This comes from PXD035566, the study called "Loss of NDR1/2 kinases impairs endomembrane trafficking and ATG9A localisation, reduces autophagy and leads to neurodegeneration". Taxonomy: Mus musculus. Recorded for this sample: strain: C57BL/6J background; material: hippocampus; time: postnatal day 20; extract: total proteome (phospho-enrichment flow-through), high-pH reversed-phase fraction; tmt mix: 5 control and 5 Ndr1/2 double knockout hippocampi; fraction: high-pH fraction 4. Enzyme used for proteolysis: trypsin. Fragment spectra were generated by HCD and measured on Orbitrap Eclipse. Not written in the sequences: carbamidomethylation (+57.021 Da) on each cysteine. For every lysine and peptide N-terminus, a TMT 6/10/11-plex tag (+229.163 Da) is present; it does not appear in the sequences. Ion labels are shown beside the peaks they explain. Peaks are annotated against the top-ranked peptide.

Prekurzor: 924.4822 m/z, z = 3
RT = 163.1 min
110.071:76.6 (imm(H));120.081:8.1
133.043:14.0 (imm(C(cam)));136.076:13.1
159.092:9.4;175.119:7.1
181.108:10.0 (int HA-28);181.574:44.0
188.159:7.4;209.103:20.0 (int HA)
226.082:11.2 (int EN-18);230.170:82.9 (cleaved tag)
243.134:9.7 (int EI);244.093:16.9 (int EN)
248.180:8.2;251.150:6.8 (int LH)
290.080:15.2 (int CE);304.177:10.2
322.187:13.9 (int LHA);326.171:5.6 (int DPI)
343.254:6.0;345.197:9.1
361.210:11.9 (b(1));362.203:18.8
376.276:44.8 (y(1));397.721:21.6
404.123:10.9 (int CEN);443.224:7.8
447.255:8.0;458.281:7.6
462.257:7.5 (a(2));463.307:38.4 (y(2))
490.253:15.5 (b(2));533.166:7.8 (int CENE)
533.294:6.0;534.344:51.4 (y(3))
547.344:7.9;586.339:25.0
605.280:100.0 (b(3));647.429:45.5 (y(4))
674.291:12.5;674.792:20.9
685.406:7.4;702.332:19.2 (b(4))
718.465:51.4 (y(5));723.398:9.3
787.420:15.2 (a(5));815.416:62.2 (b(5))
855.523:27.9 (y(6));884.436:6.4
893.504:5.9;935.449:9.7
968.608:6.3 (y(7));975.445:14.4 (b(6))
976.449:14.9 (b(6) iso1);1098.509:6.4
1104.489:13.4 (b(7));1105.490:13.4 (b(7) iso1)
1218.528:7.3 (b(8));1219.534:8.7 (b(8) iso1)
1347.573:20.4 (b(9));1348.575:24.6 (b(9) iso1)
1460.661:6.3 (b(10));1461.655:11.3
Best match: MEDPICENEILETLHAIASK
Certainty: 99%
Calculated monoisotopic mass: 2770.4287 Da; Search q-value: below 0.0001; Source protein: Glycine dehydrogenase (decarboxylating), mitochondrial (Gldc, Q91W43); Position in protein: 112-131; Measured neutral mass: 2770.425 Da; Order taken from the database: L11-T13